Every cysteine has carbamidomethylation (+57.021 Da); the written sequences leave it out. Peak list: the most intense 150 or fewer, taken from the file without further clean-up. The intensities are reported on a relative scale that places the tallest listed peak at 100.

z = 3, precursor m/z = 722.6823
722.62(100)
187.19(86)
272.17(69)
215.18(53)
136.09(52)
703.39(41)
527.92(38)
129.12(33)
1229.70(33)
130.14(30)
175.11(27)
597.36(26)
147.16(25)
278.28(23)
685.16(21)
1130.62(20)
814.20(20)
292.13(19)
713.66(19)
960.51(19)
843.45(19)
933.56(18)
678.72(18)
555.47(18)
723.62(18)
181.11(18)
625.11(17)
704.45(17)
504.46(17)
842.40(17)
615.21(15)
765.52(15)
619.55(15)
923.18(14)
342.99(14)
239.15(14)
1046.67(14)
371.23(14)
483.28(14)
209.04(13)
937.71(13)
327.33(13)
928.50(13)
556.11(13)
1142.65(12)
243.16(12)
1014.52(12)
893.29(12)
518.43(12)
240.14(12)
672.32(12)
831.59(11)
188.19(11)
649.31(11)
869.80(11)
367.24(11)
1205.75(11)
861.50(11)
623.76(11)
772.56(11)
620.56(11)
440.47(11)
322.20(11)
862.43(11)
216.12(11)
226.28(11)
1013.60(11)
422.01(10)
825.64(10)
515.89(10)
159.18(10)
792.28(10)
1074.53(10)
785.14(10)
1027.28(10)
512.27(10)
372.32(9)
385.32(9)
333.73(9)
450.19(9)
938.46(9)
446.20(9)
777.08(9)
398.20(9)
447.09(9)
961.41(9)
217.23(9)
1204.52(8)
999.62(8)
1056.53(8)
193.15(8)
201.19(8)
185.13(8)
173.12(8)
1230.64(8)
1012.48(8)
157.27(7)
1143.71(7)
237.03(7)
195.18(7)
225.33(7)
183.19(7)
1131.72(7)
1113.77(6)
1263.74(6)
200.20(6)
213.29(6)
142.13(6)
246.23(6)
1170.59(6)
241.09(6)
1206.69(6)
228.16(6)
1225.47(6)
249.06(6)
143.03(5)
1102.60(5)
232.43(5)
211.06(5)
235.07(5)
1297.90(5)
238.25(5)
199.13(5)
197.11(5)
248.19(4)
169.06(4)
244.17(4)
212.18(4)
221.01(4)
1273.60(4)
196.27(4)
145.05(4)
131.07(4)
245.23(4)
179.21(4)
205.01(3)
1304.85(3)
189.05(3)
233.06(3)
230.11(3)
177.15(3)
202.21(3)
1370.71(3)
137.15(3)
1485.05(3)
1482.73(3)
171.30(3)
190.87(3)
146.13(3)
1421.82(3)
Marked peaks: 147.16 -> y1 +K, 367.24 -> y3 +GY, 765.52 -> y7, 928.50 -> y8 +Y, 999.62 -> y9 +A, 1056.53 -> y10 +G, 597.36 -> y11++ +H, 1421.82 -> y13 +ID, 777.08 -> y14++ +M, 923.18 -> y16++ +EY, 1027.28 -> y18++ +AH, 185.13 -> b2 +IA, 322.20 -> b3 +H, 226.28 -> b4++ +E, 556.11 -> b9++, 129.12 -> y1-H2O, 292.13 -> y2-H2O, 136.09 -> Y immonium
Possible identities: {"IAHEYMIDHGAYPSTLGYK": "99%"}
Modified residues: none
Mass error: -0.0 ppm
Intensity explained: 15%
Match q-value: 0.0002
Observed mass: 2165.025 Da

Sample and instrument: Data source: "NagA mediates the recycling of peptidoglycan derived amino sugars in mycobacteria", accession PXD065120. The sample under study is from Mycolicibacterium smegmatis. The protease here was trypsin. Instrument used: Orbitrap Fusion. Expect fragment mass errors of up to 0.5 m/z.